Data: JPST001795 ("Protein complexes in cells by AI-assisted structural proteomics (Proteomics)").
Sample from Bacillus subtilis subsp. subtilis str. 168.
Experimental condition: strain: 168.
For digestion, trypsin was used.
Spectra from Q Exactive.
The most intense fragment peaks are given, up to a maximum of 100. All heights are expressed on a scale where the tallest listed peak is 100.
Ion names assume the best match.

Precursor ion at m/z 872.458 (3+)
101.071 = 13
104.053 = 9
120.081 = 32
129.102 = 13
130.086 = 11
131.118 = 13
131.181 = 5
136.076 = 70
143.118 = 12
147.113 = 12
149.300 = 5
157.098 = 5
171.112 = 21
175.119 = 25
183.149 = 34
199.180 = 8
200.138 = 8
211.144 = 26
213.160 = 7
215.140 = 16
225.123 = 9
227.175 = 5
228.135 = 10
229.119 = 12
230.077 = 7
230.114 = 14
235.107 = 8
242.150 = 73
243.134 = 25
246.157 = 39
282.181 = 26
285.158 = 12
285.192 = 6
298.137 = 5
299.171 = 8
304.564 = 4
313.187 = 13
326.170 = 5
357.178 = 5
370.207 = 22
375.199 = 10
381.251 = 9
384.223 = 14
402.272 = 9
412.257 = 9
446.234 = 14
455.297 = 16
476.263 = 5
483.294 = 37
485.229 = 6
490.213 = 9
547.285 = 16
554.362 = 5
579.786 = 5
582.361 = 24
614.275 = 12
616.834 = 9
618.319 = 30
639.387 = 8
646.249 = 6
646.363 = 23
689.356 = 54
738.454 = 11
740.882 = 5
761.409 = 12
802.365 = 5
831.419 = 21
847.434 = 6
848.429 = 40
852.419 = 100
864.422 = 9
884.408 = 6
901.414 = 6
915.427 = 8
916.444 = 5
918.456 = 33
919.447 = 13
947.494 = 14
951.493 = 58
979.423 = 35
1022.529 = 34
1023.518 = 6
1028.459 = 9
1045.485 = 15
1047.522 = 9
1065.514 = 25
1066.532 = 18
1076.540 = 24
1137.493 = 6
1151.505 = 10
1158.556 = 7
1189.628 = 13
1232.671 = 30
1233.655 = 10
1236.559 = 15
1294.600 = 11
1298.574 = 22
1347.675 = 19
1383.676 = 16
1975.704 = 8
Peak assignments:
ion	m/z
y8	852.419
b3	242.150
immonium Y	136.076
y9	951.493
y7	689.356
y2	246.157
b6	483.294
y10	1022.529
PL-CO internal	183.149
y12	1232.671
y6	618.319
PL internal	211.144
PLA internal	282.181
y1	175.119
b7	582.361
b5	370.207
b2	171.112
y13	1347.675
b15	1383.676
a6	455.297
y5	547.285
y4	446.234
VGVQ internal	384.223
b4	313.187
VG-CO internal	129.102
immonium Q	101.071
a2	143.118
GVQ internal	285.158
b9	738.454
VQ internal	228.135
y3	375.199
PLAV internal	381.251
immonium M	104.053
y12²⁺	616.834
VAAG internal	299.171
b8	639.387
YA internal	235.107
VQ-CO internal	200.138
IV internal	213.160
a4	285.192
a7	554.362
DPL internal	326.170
VG internal	157.098
Leading candidate: AVAAGIVGVQVDGMDPLAVYAATAEAR (prob. 99%)
Molecular formula: C114H187N31O37S
Calculated mass: 2614.3425 Da
Backbone bonds with an ion: 20 of 26
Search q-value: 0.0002
Source protein: Pyruvate dehydrogenase E1 component subunit alpha (pdhA, P21881)
Position in protein: 226-252
Organism: Bacillus subtilis
Precursor neutral mass: 2614.352 Da